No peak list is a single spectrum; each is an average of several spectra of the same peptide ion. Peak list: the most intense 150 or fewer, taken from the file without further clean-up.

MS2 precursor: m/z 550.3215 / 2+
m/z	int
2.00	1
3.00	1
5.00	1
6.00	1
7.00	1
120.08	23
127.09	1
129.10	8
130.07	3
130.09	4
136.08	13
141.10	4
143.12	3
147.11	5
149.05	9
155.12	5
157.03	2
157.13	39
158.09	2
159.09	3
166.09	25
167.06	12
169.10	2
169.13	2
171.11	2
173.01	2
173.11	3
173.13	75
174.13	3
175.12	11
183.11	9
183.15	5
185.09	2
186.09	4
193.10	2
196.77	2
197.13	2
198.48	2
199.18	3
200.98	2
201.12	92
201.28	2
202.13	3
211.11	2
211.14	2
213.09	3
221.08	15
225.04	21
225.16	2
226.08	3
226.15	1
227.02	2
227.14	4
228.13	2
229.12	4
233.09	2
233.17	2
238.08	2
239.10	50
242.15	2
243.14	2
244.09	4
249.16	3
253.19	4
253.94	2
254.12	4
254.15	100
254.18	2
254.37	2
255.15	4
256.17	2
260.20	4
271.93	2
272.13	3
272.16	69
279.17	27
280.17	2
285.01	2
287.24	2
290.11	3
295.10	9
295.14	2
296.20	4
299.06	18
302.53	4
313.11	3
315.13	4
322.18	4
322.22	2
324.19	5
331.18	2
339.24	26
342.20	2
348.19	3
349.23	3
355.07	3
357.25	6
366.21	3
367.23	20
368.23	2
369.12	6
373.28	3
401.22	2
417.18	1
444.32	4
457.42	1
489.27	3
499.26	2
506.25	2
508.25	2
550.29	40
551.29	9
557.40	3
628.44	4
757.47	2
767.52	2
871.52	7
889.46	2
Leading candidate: DINEAIALLK
Probability: 0.90
Other candidates: none
Modified residues: none
Calculated monoisotopic mass: 1098.6285 Da
Explained intensity: 15%
Bond coverage: 7 of 9
Protein: Large ribosomal subunit protein uL1 (rplA, P0A7L0)
Residues: 22-31
Residues whose order the peaks leave open: D1-I2, N3-E4
Fragment matches: y1 = 147.11 | y2 = 260.20 | y3 = 373.28 | y4 = 444.32 | y5 = 557.40 | y6 = 628.44 | y8 = 871.52 | b2 = 229.12 | y1-18 = 129.10 | y1-17 = 130.09 | b2-18 = 211.11 | a2 = 201.12 | a2 iso1 = 202.13

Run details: The specimen is from Escherichia coli. Acquired with HCD fragmentation.